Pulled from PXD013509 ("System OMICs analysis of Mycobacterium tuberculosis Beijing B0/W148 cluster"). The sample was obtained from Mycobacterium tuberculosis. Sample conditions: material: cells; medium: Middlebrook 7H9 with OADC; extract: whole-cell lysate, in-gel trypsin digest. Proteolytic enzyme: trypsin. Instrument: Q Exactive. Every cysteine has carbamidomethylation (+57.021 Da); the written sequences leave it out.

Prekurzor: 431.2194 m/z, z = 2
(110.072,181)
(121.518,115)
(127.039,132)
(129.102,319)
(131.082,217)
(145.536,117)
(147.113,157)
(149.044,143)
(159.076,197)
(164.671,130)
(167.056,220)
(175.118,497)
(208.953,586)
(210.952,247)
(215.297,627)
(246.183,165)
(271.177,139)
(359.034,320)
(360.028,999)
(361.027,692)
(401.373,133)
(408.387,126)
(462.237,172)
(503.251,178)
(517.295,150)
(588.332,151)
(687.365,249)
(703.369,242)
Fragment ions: 129.102 y1-H2O; 131.082 a2; 147.113 y1; 159.076 b2; 246.183 y2; 517.295 y5; 588.332 y6; 703.369 y7
Suggested sequence: ASDAGVDVK
Estimated confidence: 0.99
Modified residues: none
Theoretical neutral mass: 860.4240 Da
Precursor neutral mass: 860.424 Da